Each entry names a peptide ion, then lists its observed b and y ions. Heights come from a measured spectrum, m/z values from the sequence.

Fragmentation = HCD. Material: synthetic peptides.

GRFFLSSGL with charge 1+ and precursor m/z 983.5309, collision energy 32
m/z = 214.130; int = 100; annotation = b2+ / m/z = 363.187; int = 36; annotation = y4+ / m/z = 476.271; int = 45; annotation = y5+ / m/z = 508.267; int = 36; annotation = b4+
m/z = 621.351; int = 45; annotation = b5+ / m/z = 708.383; int = 27; annotation = b6+ / m/z = 795.415; int = 45; annotation = b7+ / m/z = 852.436; int = 45; annotation = b8+

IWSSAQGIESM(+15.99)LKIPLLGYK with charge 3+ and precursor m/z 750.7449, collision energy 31
m/z = 147.113; int = 22; annotation = y1+ / m/z = 300.171; int = 57; annotation = b2+ / m/z = 310.176; int = 7; annotation = y2+ / m/z = 367.198; int = 26; annotation = y3+
m/z = 387.203; int = 5; annotation = b3+ / m/z = 480.282; int = 11; annotation = y4+ / m/z = 639.878; int = 10; annotation = y11++ / m/z = 690.419; int = 63; annotation = y6+
m/z = 704.399; int = 9; annotation = y12++ / m/z = 760.941; int = 4; annotation = y13++ / m/z = 789.452; int = 35; annotation = y14++ / m/z = 803.503; int = 16; annotation = y7+
m/z = 853.482; int = 20; annotation = y15++ / m/z = 889.000; int = 24; annotation = y16++ / m/z = 931.598; int = 11; annotation = y8+ / m/z = 932.516; int = 28; annotation = y17++
m/z = 976.032; int = 100; annotation = y18++ / m/z = 1044.682; int = 5; annotation = y9+ / m/z = 1069.072; int = 11; annotation = y19++ / m/z = 1278.749; int = 4; annotation = y11+
m/z = 1407.792; int = 6; annotation = y12+

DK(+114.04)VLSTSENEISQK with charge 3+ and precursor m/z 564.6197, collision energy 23
m/z = 147.113; int = 15; annotation = y1+ / m/z = 275.171; int = 7; annotation = y2+ / m/z = 285.666; int = 3; annotation = b4++ / m/z = 329.182; int = 4; annotation = b5++
m/z = 358.172; int = 22; annotation = b2+ / m/z = 359.690; int = 13; annotation = y6++ / m/z = 362.203; int = 70; annotation = y3+ / m/z = 379.706; int = 3; annotation = b6++
m/z = 424.211; int = 8; annotation = y7++ / m/z = 457.241; int = 35; annotation = b3+ / m/z = 467.727; int = 23; annotation = y8++ / m/z = 475.287; int = 55; annotation = y4+
m/z = 487.743; int = 4; annotation = b8++ / m/z = 518.251; int = 16; annotation = y9++ / m/z = 544.765; int = 8; annotation = b9++ / m/z = 561.767; int = 21; annotation = y10++
m/z = 570.325; int = 52; annotation = b4+ / m/z = 604.330; int = 35; annotation = y5+ / m/z = 609.286; int = 27; annotation = b10++ / m/z = 618.309; int = 8; annotation = y11++
m/z = 657.357; int = 25; annotation = b5+ / m/z = 665.828; int = 4; annotation = b11++ / m/z = 667.844; int = 6; annotation = y12++ / m/z = 709.344; int = 3; annotation = b12++
m/z = 718.373; int = 100; annotation = y6+ / m/z = 758.404; int = 28; annotation = b6+ / m/z = 773.373; int = 2; annotation = b13++ / m/z = 788.912; int = 3; annotation = y13++
m/z = 845.436; int = 21; annotation = b7+ / m/z = 847.416; int = 44; annotation = y7+ / m/z = 934.448; int = 34; annotation = y8+ / m/z = 974.479; int = 16; annotation = b8+
m/z = 1035.495; int = 4; annotation = y9+ / m/z = 1088.522; int = 5; annotation = b9+ / m/z = 1122.527; int = 8; annotation = y10+ / m/z = 1217.564; int = 15; annotation = b10+

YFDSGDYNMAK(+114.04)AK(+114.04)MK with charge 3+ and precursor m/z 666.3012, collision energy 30
m/z = 147.113; int = 38; annotation = y1+ / m/z = 278.153; int = 42; annotation = y2+ / m/z = 311.139; int = 39; annotation = b2+ / m/z = 426.166; int = 18; annotation = b3+
m/z = 520.291; int = 45; annotation = y3+ / m/z = 591.328; int = 86; annotation = y4+ / m/z = 656.829; int = 14; annotation = y9++ / m/z = 714.342; int = 18; annotation = y10++
m/z = 742.853; int = 16; annotation = y11++ / m/z = 786.369; int = 40; annotation = y12++ / m/z = 833.466; int = 56; annotation = y5+ / m/z = 843.882; int = 91; annotation = y13++
m/z = 904.503; int = 100; annotation = y6+ / m/z = 917.417; int = 48; annotation = y14++ / m/z = 1035.544; int = 65; annotation = y7+ / m/z = 1149.587; int = 39; annotation = y8+

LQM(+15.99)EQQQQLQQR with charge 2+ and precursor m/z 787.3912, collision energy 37
m/z = 175.119; int = 63; annotation = y1+ / m/z = 242.150; int = 100; annotation = b2+ / m/z = 303.178; int = 67; annotation = y2+ / m/z = 389.185; int = 28; annotation = b3+
m/z = 431.236; int = 98; annotation = y3+ / m/z = 518.228; int = 11; annotation = b4+ / m/z = 544.320; int = 79; annotation = y4+ / m/z = 646.286; int = 5; annotation = b5+
m/z = 672.379; int = 72; annotation = y5+ / m/z = 774.345; int = 3; annotation = b6+ / m/z = 800.437; int = 76; annotation = y6+ / m/z = 902.404; int = 3; annotation = b7+
m/z = 928.496; int = 75; annotation = y7+ / m/z = 1030.462; int = 1; annotation = b8+ / m/z = 1056.554; int = 56; annotation = y8+ / m/z = 1185.597; int = 56; annotation = y9+
m/z = 1332.632; int = 9; annotation = y10+